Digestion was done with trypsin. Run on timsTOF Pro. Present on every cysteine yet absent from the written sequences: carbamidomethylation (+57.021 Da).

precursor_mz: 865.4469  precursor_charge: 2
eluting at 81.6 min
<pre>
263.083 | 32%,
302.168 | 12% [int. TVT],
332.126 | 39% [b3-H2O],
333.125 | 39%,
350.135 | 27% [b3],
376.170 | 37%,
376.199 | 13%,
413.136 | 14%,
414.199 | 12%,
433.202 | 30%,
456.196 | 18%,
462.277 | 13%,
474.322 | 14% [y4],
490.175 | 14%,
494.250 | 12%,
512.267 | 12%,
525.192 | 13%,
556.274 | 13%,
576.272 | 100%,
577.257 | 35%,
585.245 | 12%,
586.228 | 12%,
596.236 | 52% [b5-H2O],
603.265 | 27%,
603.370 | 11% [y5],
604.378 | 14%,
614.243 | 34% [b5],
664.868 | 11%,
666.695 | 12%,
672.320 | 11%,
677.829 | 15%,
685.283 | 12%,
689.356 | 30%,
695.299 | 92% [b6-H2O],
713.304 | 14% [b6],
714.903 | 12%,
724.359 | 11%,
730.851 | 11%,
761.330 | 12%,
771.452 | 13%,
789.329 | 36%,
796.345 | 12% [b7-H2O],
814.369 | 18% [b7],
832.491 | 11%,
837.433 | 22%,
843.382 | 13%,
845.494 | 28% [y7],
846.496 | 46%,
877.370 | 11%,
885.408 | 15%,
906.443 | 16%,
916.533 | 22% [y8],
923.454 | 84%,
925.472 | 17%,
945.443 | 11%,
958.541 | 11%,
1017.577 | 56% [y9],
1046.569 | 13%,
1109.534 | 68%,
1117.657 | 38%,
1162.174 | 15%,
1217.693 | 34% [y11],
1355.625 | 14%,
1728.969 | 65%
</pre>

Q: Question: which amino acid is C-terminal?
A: K (lysine).

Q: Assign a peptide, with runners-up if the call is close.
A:
* DSFYTVTAIEETILK, 0.99